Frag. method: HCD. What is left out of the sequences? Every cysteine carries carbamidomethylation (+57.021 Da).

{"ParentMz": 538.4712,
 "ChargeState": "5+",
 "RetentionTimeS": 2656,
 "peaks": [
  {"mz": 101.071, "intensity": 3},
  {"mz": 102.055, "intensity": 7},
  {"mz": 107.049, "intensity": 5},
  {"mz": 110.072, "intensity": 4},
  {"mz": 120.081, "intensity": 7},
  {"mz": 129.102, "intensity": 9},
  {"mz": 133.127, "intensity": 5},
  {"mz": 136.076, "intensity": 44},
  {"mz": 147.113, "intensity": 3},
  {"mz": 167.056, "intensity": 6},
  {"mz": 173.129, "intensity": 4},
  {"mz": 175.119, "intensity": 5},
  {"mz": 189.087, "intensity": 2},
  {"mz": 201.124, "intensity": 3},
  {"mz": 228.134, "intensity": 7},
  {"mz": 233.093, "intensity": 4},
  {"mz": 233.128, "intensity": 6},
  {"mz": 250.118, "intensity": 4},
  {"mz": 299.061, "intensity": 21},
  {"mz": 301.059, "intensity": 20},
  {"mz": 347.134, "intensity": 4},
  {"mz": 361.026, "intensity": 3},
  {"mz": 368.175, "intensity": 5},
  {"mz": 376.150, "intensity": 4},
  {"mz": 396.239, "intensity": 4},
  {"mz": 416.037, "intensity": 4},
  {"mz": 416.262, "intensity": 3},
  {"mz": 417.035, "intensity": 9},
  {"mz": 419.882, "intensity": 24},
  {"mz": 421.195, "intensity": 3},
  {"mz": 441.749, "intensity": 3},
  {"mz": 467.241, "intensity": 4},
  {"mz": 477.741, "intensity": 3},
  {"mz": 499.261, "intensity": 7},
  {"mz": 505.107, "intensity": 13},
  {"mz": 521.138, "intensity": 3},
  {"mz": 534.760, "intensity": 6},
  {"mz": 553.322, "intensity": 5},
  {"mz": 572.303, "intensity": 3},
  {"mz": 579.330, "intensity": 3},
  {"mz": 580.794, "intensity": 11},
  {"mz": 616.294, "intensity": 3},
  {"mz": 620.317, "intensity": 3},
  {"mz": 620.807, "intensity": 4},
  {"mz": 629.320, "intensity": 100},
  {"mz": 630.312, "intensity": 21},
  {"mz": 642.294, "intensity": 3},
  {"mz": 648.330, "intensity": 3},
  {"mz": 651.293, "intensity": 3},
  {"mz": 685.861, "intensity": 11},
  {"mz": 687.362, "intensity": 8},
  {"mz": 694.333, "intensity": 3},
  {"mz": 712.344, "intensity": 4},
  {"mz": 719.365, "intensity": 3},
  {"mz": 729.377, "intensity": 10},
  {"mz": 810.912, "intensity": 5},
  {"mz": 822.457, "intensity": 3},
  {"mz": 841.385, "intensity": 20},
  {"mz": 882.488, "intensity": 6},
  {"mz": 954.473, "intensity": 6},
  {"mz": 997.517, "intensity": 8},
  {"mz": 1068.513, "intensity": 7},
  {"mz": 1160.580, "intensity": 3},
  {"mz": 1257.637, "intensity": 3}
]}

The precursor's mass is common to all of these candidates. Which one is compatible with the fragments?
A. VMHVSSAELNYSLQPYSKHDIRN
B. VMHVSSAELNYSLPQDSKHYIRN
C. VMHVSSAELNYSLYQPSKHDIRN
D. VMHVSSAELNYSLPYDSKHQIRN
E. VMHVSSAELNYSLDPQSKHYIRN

The answer is D.

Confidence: very high
Ion assignments: 629.320 (y10++), 136.076 (Imm-Y), 419.882 (y10+++), 841.385 (b8), 685.861 (y11++), 580.794 (y9++), 729.377 (y12++), 997.517 (y8), 102.055 (Imm-E), 499.261 (y8++), 228.134 (int LN), 1068.513 (b10), 534.760 (b10++), 954.473 (b9), 882.488 (y7), 368.175 (b3), 810.912 (y13++), 620.807 (y10-NH3++), 712.344 (b7), 467.241 (b4), 173.129 (int SL-CO), 376.150 (int PYD), 110.072 (Imm-H), 694.333 (b7-H2O), 477.741 (b9++), 201.124 (int SL), 1160.580 (y9), 620.317 (y10-H2O++), 651.293 (b12-NH3++), 421.195 (b8++), 616.294 (b11++), 441.749 (y7++), 1257.637 (y10), 101.071 (Imm-Q)